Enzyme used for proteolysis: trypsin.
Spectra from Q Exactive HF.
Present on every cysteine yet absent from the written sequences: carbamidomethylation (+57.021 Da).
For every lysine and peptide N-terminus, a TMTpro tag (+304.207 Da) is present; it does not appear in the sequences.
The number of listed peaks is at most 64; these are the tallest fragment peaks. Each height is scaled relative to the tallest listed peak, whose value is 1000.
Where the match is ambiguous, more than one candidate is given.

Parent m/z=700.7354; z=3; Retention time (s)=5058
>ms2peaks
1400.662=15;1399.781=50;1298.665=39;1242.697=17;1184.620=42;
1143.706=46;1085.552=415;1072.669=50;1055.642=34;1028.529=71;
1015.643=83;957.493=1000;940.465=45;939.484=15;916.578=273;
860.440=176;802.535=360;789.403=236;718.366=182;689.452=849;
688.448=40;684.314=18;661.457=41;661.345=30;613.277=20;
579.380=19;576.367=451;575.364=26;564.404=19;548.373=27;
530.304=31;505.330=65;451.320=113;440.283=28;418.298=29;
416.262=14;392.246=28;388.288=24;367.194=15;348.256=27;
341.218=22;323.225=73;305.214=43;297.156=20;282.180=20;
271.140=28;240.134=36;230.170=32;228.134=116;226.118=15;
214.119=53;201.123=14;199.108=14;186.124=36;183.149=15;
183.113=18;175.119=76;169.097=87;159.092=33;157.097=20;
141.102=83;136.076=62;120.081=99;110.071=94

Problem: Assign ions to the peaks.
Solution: 175.12: y1, 416.26: y4, 530.30: y5, 661.35: y6, 718.37: y7, 789.40: y8, 860.44: y9, 957.49: y10, 1028.53: y11, 1085.55: y12, 1184.62: y13, 1298.67: y14, 392.25: b1, 505.33: b2, 576.37: b3, 689.45: b4, 802.54: b5, 916.58: b6, 1015.64: b7, 1072.67: b8, 1143.71: b9, 940.47: y10-NH3, 1055.64: b8-NH3, 548.37: a3, 661.46: a4, 141.10: internal-AP-CO, 157.10: internal-VG, 169.10: internal-AP, 186.12: internal-NV-CO, 214.12: internal-NV, 226.12: internal-GAP, 228.13: internal-LN, 240.13: internal-APA, 271.14: internal-NVG, 297.16: internal-GAPA, 341.22: internal-ILN, 305.21: tag ion

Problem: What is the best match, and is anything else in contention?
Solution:
1. SLAILNVGAPAAGMNAAVR (0.99)

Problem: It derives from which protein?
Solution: ATP-dependent 6-phosphofructokinase, liver type (Pfkl, P30835), residues 401 to 419.